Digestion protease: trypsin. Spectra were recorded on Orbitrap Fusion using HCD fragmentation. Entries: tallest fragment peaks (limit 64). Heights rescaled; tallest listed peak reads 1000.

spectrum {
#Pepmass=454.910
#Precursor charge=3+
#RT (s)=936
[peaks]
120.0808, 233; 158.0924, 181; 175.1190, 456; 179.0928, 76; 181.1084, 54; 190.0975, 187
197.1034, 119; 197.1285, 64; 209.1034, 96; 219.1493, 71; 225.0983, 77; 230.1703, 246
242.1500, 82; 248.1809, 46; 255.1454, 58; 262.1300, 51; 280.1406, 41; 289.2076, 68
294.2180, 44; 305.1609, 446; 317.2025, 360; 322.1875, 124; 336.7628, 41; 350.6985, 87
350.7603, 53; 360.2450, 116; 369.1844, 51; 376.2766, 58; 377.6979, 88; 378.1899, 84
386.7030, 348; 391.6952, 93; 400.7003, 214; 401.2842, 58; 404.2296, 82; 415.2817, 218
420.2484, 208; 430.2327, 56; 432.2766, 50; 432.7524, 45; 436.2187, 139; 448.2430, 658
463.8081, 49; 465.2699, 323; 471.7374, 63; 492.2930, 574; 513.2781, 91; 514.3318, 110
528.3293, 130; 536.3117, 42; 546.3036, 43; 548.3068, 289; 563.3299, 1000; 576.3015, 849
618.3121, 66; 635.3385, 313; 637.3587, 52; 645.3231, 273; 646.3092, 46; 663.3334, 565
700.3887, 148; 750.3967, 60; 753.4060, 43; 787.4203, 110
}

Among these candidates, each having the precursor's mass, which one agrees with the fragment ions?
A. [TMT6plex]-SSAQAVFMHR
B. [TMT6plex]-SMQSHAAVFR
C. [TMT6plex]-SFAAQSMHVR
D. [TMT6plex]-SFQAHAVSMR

Answer: B
How many b and y ions match? 3 for A, 14 for B, 2 for C and 2 for D.

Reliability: 99%
Annotated peaks: y1 at 175.12, y2 at 322.19, y4 at 492.29, y5 at 563.33, y6 at 700.39, y6++ at 350.70, y7 at 787.42, b1 at 317.20, b2 at 448.24, b3 at 576.30, b4 at 663.33, b5++ at 400.70, b6++ at 436.22, b7++ at 471.74, y1-NH3 at 158.09, y2-NH3 at 305.16, y3-NH3 at 404.23, y5-NH3 at 546.30, b2-H2O at 430.23, b4-H2O at 645.32, b4-NH3 at 646.31, b5-H2O++ at 391.70, a1 at 289.21, a2 at 420.25, a3 at 548.31, a4 at 635.34, int HA-CO at 181.11, int SH-CO at 197.10, int HA at 209.10, int SH at 225.10, int AAV at 242.15, int HAA at 280.14, imm(F) at 120.08, tag ion at 230.17